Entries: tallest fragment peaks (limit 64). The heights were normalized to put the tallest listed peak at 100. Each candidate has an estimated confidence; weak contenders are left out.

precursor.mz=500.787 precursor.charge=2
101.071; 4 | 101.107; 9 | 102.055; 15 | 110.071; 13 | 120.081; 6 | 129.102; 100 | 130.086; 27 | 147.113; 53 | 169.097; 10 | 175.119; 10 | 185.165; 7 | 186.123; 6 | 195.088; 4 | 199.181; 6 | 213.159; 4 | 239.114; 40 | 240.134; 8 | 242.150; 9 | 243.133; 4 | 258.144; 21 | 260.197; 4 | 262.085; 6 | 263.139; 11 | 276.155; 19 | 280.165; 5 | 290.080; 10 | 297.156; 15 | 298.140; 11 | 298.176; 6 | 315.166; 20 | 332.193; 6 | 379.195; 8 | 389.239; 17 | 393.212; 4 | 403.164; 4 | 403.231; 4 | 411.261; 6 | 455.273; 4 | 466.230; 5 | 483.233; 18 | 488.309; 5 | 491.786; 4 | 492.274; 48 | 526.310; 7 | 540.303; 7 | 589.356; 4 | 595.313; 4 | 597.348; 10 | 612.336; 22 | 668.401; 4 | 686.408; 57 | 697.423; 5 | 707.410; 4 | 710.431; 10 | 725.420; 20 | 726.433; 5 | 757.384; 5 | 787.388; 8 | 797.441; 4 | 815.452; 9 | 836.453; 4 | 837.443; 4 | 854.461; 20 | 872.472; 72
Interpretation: KGEPTVLEK [firm]
Molecular formula: C44H77N11O15
Theoretical neutral mass: 999.5601 Da
Backbone bonds with an ion: 8 of 8
Identified fragments:
101.071; 4 [unassigned] | 101.107; 9 [a1] | 102.055; 15 [immonium E] | 110.071; 13 [unassigned] | 120.081; 6 [unassigned] | 129.102; 100 [y1-H2O] | 130.086; 27 [y1-NH3] | 147.113; 53 [y1] | 169.097; 10 [b2-NH3] | 175.119; 10 [unassigned] | 185.165; 7 [internal VL-CO] | 186.123; 6 [b2] | 195.088; 4 [unassigned] | 199.181; 6 [unassigned] | 213.159; 4 [internal VL] | 239.114; 40 [unassigned] | 240.134; 8 [unassigned] | 242.150; 9 [unassigned] | 243.133; 4 [internal LE] | 258.144; 21 [y2-H2O] | 260.197; 4 [unassigned] | 262.085; 6 [unassigned] | 263.139; 11 [unassigned] | 276.155; 19 [y2] | 280.165; 5 [internal PTV-H2O] | 290.080; 10 [unassigned] | 297.156; 15 [b3-H2O] | 298.140; 11 [b3-NH3] | 298.176; 6 [internal PTV] | 315.166; 20 [b3] | 332.193; 6 [unassigned] | 379.195; 8 [unassigned] | 389.239; 17 [y3] | 393.212; 4 [unassigned] | 403.164; 4 [unassigned] | 403.231; 4 [unassigned] | 411.261; 6 [internal PTVL] | 455.273; 4 [unassigned] | 466.230; 5 [unassigned] | 483.233; 18 [unassigned] | 488.309; 5 [y4] | 491.786; 4 [precursor-H2O^2+] | 492.274; 48 [precursor-NH3^2+] | 526.310; 7 [unassigned] | 540.303; 7 [internal PTVLE] | 589.356; 4 [y5] | 595.313; 4 [b6-NH3] | 597.348; 10 [unassigned] | 612.336; 22 [b6] | 668.401; 4 [y6-H2O] | 686.408; 57 [y6] | 697.423; 5 [a7] | 707.410; 4 [b7-H2O] | 710.431; 10 [unassigned] | 725.420; 20 [b7] | 726.433; 5 [unassigned] | 757.384; 5 [unassigned] | 787.388; 8 [unassigned] | 797.441; 4 [y7-H2O] | 815.452; 9 [y7] | 836.453; 4 [b8-H2O] | 837.443; 4 [b8-NH3] | 854.461; 20 [b8] | 872.472; 72 [y8]

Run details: Protease used: trypsin. The peptide ions were fragmented by HCD; the mass spectrometer was Orbitrap Exploris 480.